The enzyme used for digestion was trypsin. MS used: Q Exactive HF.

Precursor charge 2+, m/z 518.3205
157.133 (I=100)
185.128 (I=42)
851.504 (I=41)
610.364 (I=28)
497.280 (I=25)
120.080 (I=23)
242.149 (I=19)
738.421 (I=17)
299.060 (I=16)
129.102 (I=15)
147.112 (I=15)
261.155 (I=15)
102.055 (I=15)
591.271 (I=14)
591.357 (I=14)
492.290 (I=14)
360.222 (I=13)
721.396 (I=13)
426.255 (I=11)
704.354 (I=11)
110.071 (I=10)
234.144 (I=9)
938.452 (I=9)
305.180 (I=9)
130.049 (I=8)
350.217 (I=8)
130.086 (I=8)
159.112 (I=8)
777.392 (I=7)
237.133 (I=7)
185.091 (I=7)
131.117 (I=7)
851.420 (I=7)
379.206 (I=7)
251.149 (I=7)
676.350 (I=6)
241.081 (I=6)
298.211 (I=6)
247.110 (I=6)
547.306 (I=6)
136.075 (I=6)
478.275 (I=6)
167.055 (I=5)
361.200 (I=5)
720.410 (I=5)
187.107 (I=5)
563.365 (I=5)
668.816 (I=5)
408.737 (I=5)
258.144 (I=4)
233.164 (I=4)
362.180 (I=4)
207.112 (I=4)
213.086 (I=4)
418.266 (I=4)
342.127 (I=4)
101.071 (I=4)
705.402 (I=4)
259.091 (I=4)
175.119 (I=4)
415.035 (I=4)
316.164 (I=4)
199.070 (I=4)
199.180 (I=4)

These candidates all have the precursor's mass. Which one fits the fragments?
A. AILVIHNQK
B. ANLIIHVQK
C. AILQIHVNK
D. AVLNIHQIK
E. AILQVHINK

(C)

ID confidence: 0.99
Peaks accounted for: 157.133: a2, 185.128: b2, 851.504: y7, 610.364: y5, 497.280: y4, 242.149: int LQ, 738.421: y6, 129.102: y1-H2O, 147.112: y1, 261.155: y2, 492.290: int LQIH, 360.222: y3, 721.396: y6-NH3, 426.255: y7^2, 110.071: imm. H, 350.217: int IHV, 130.086: y1-NH3, 237.133: int HV, 379.206: int QIH, 251.149: int IH, 298.211: b3, 478.275: int QIHV, 361.200: y6-NH3^2, 101.071: imm. Q